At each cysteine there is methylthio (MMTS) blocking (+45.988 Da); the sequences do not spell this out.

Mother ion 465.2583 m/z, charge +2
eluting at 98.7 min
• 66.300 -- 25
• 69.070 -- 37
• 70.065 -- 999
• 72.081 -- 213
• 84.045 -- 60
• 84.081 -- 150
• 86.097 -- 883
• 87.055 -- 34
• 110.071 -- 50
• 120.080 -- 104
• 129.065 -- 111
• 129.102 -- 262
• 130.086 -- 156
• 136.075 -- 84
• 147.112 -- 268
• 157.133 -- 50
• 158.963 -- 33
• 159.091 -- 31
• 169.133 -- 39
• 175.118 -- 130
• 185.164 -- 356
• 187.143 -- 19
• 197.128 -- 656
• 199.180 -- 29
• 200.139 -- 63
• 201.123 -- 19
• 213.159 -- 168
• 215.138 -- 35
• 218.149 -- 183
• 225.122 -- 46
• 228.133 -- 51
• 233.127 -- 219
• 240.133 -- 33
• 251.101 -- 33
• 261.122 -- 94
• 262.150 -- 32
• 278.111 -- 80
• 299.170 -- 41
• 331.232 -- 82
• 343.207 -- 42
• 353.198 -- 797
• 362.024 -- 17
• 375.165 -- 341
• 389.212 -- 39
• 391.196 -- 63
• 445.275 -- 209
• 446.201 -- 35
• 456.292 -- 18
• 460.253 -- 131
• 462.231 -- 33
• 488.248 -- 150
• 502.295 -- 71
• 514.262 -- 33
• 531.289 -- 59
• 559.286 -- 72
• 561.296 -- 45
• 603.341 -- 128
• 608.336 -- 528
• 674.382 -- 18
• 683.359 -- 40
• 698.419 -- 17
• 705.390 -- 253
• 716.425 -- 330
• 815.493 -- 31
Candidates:
1. [-17.0265]-QIPYNIAK: 0.99
Theoretical neutral mass: 928.5018 Da
Mass error: +0.2 ppm
Intensity explained: 73%
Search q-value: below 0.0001
Peak identities:
- 70.065: imm. P
- 86.097: imm. L/I
- 353.198: y(6) 2+
- 197.128: a(2)
- 608.336: y(5)
- 375.165: int. PYN
- 147.112: y(1)
- 129.102: y(1)-H2O
- 705.390: y(6)
- 233.127: int. PY-CO
- 445.275: y(4)
- 218.149: y(2)
- 130.086: y(1)-NH3
- 488.248: int. IPYN
- 84.081: imm. K-NH3
- 261.122: int. PY
- 136.075: imm. Y
- 331.232: y(3)
- 278.111: int. YN
- 559.286: int. PYNIA
- 200.139: y(2)-H2O
- 391.196: int. YNI
- 84.045: a(1)
- 228.133: int. NI
- 225.122: b(2)
- 299.170: int. NIA
- 87.055: imm. N
- 462.231: int. YNIA
- 201.123: y(2)-NH3

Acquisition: Sample: Saccharomyces cerevisiae. The sample: material: whole cell lysate, affinity pulldown eluate; medium: YPD; time: mid-exponential phase. Protein cleavage by trypsin. The peptides were measured on Q Exactive.